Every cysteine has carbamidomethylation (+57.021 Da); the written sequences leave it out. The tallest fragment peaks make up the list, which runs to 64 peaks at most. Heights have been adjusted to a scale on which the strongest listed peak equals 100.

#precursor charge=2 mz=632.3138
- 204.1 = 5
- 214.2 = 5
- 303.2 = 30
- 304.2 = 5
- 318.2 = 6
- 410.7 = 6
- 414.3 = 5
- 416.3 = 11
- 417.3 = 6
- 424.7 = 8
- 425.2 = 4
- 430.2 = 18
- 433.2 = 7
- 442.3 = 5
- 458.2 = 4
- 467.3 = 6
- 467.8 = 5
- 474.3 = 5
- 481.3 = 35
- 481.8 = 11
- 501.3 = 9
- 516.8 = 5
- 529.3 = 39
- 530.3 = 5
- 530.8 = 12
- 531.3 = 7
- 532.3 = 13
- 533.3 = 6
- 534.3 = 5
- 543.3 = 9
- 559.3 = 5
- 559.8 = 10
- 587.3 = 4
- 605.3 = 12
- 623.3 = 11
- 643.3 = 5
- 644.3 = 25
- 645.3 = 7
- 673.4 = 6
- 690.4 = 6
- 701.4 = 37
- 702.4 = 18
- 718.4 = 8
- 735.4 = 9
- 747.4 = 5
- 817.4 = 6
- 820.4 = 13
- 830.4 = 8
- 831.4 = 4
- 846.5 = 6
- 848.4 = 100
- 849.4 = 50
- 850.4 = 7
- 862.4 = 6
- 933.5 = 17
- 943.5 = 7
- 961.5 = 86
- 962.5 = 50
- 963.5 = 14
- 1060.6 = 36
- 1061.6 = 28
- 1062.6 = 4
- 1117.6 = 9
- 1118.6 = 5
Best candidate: DKADVDGFLVGGA
Match confidence: 0.99
Precursor error: -1.0 ppm | Cleavages seen: 8 of 12 | Specificity: one end was not made by the enzyme
Peak assignments:
y3 204.1
y4 303.2
y5 416.3
b4 430.2
b9 2+ 481.3
a5 501.3
b5 529.3
b5 13C 530.3
b10 2+ 530.8
prec-H2O 2+ 623.3
b6 644.3
b6 13C 645.3
a7 673.4
b7 701.4
b7 13C 702.4
y8 735.4
a8 820.4
b8-H2O 830.4
b8 848.4
b8 13C 849.4
a9 933.5
b9-H2O 943.5
b9 961.5
b9 13C 962.5
b10 1060.6
b10 13C 1061.6
b11 1117.6
b11 13C 1118.6

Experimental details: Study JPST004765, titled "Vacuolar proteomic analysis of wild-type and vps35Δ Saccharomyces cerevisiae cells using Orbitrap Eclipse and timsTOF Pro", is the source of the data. Organism(s): Saccharomyces cerevisiae. Experimental condition: strain: BY4741; material: isolated vacuoles; genotype: wild type; time: stationary phase. The peptides result from digestion with trypsin. Fragment m/z values are accurate only to about 0.5.